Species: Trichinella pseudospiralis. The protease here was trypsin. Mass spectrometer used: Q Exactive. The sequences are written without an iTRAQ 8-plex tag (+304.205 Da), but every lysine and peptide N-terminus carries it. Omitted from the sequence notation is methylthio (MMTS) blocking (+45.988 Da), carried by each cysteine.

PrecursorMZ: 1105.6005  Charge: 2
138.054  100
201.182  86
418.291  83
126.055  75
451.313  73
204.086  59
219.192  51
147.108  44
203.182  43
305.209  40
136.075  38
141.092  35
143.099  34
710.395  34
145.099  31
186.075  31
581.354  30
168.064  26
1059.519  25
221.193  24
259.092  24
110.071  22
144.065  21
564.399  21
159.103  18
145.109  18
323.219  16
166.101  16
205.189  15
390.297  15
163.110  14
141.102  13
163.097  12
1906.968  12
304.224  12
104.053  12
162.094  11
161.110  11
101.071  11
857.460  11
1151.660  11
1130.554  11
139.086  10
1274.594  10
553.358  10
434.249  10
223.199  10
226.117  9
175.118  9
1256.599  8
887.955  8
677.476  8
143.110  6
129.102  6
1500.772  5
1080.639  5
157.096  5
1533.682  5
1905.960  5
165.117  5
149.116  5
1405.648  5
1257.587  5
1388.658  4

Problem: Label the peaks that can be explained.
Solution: 451.313 [y1 +K], 564.399 [y2 +L], 677.476 [y3 +L], 1080.639 [y7], 1151.660 [y8 +A], 1500.772 [y11 +FSD], 418.291 [b1 +L], 581.354 [b2 +Y], 710.395 [b3 +E], 857.460 [b4 +F], 1059.519 [b6 +SD], 1130.554 [b7 +A], 1274.594 [b9 +GS], 1405.648 [b10 +M], 1256.599 [b9-H2O], 390.297 [a1], 553.358 [a2], 101.071 [imm. Q], 104.053 [imm. M], 136.075 [imm. Y], 305.209 [intact tag]

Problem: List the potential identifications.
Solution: LYEFSDAGSMQLLK
Confidence in the match: 99%
Other contenders: none

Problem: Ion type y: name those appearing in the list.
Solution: y1, y2, y3, y7, y8 and y11.

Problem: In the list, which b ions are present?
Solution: b1, b2, b3, b4, b6, b7, b9 and b10.

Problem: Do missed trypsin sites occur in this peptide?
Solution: No site was missed.